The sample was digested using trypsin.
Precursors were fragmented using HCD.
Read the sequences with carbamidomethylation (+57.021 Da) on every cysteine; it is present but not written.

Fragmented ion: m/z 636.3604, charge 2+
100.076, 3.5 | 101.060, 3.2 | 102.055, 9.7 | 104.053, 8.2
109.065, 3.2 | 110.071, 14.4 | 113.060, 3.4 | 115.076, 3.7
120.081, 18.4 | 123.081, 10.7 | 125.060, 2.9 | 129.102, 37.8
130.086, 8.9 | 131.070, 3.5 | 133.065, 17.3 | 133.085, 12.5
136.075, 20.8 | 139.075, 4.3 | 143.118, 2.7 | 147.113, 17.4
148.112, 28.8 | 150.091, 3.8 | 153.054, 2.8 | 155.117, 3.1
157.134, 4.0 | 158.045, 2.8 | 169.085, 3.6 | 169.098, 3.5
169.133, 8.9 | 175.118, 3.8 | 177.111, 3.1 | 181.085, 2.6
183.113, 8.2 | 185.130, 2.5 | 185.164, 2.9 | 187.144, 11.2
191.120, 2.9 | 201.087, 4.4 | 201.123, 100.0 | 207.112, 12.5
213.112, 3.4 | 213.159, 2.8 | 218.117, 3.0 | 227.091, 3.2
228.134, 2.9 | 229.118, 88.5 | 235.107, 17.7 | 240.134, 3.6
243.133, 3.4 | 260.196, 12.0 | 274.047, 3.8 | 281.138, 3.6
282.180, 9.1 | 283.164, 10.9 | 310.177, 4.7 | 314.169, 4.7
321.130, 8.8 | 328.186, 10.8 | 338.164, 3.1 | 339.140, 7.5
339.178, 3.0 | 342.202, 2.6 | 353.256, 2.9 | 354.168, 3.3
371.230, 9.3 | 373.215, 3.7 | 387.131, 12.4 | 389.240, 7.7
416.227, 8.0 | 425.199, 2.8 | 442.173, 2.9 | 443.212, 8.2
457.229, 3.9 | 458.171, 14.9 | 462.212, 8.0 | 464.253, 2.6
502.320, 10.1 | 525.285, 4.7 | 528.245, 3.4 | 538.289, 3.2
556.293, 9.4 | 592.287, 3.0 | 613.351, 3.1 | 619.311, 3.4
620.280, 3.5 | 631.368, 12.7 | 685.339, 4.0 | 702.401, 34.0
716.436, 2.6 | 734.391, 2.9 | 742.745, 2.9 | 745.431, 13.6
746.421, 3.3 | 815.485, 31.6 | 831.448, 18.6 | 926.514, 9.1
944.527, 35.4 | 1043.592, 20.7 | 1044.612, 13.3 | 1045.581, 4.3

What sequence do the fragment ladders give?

The precursor ion (m/z 636.3604, charge 2+) has a neutral mass of 1270.706 Da.

With water plus a proton (19.018) as the starting point, the y ladder from the C-terminus reads:
y1 147.113: +128.095 = K
y2 260.196: +113.083 = L/I
y3 389.240: +129.044 = E
y4 502.320: +113.080 = L/I
y5 631.368: +129.048 = E
y6 702.401: +71.033 = A
y7 815.485: +113.084 = L/I
y8 944.527: +129.042 = E
y9 1043.592: +99.065 = V
Going from the last y ion to the whole peptide (MH+): 228.12 = a gap that fits D + L/I, or E + V (order open)

b-ion ladder, read starting at the N-terminus, from a single proton (1.007):
b2 229.118: +228.111 = a gap that fits D + L/I, or E + V, or M + P (order open)
b3 328.186: +99.068 = V
b4 457.229: +129.043 = E

Together the steps give {228.111}VELAELELK, with each open stretch written as its mass. Any L could be I.

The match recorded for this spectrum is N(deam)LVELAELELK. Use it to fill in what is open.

228.111 Da is N(deam)L, whose residues add up to 228.111.
The peptide's calculated mass is 1270.702 Da.

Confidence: secure, 99%
Peak labels: 201.123: a2; 229.118: b2; 129.102: y1-H2O; 944.527: y8; 702.401: y6; 815.485: y7; 1043.592: y9; 147.113: y1; 631.368: y5; 260.196: y2; 328.186: b3; 502.320: y4; 102.055: Imm-E; 371.230: y3-H2O; 926.514: y8-H2O; 130.086: y1-NH3; 443.212: internal ELAE; 389.240: y3; 314.169: internal ELA; 310.177: b3-H2O; 201.087: internal AE; 157.134: internal LA-CO; 457.229: b4; 243.133: internal EL; 613.351: y5-H2O; 185.164: internal LV-CO; 213.159: internal LV; 464.253: y8-NH3^2; 342.202: internal LVE; 185.130: internal LA